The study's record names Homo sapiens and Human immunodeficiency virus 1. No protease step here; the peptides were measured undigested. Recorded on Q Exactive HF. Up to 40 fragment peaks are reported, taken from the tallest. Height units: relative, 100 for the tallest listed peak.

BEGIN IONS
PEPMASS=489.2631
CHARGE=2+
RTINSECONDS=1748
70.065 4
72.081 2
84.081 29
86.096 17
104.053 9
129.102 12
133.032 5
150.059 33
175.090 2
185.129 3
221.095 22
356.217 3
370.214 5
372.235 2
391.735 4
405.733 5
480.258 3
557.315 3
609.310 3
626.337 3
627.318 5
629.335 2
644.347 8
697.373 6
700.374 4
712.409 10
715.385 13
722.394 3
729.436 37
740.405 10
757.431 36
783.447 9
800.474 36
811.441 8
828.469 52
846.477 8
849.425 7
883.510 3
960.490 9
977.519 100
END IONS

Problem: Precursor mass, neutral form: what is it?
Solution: By the relation M = (m/z − 1.00728) × 2, M is 976.512 Da.

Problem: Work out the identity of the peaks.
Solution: y1 at 150.059 | y2 at 221.095 | y8 at 849.425 | b3 at 372.235 | b5 at 557.315 | b6 at 644.347 | b7 at 757.431 | b8 at 828.469 | b6-H2O at 626.337 | b6-NH3 at 627.318 | b7-NH3 at 740.405 | b7-H2O^2+ at 370.214 | b8-NH3 at 811.441 | b8-H2O^2+ at 405.733 | a7 at 729.436 | a8 at 800.474 | precursor-H2O^2+ at 480.258 | precursor at 977.519 | int(LA) at 185.129 | immonium K-NH3 at 84.081 | immonium L/I at 86.096 | immonium M at 104.053

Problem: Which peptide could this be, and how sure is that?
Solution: KSRQGSLAM
Estimated probability: 0.99

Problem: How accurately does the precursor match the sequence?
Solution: The theoretical value, m/z 489.2635, yields a relative error of -0.8 ppm.